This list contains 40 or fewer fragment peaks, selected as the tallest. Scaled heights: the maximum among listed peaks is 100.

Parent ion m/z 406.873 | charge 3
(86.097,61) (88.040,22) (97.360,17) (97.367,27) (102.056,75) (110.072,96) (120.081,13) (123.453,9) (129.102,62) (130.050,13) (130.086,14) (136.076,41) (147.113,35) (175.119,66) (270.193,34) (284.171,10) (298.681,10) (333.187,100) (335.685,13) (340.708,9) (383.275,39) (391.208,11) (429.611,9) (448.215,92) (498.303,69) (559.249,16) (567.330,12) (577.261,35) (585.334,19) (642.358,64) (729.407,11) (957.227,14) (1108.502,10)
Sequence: RLIDSGEDGTR, 99%
Monoisotopic mass: 1217.6000 Da
Protein: Multisubunit potassium/proton antiporter, PhaB subunit / multisubunit potassium/proton antiporter, PhaA subunit (Pden_1289, A1B1K0)
Residues: 529-539
Protein's organism: Paracoccus denitrificans
Measured neutral mass: 1217.597 Da
Interpreted peaks:
(86.097,61)[L/I immonium] (88.040,22)[D immonium] (97.360,17)[?] (97.367,27)[?] (102.056,75)[E immonium] (110.072,96)[?] (120.081,13)[?] (123.453,9)[?] (129.102,62)[?] (130.050,13)[?] (130.086,14)[?] (136.076,41)[?] (147.113,35)[?] (175.119,66)[y1] (270.193,34)[b2] (284.171,10)[?] (298.681,10)[?] (333.187,100)[y3] (335.685,13)[?] (340.708,9)[?] (383.275,39)[b3] (391.208,11)[?] (429.611,9)[?] (448.215,92)[y4] (498.303,69)[b4] (559.249,16)[y5-H2O] (567.330,12)[b5-H2O] (577.261,35)[y5] (585.334,19)[b5] (642.358,64)[b6] (729.407,11)[?] (957.227,14)[?] (1108.502,10)[?]

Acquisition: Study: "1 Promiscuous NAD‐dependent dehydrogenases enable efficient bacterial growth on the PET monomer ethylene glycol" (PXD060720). Organism of origin: Paracoccus denitrificans SD1. The sample: material: cells. Proteolysis was carried out with trypsin. Spectra were acquired by HCD fragmentation; the instrument was Orbitrap Exploris 480.